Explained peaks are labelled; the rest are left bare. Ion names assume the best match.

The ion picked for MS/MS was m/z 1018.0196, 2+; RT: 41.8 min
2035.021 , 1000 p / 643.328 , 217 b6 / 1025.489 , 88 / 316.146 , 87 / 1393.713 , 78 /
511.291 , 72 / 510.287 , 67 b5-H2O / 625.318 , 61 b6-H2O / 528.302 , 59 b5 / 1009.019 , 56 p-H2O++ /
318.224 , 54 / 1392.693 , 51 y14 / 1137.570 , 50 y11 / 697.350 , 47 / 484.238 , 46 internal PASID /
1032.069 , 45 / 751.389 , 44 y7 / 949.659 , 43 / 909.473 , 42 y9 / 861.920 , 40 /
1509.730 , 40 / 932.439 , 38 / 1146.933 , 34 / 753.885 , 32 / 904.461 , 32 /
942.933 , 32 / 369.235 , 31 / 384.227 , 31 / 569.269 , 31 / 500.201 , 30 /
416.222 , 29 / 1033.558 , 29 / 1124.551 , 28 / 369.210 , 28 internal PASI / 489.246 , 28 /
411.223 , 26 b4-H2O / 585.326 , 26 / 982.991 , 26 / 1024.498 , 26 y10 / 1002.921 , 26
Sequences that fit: {"IN(deam)VTVDPASIDTGTDAFGLK": "80%"}
Observed mass: 2034.025 Da

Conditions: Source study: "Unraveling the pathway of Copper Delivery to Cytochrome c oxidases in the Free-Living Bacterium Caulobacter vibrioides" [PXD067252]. Sampled organism(s): Caulobacter vibrioides NA1000. Experimental condition: strain: NA1000; material: whole cells. Enzymatic digestion was performed using trypsin. Recorded on timsTOF Pro.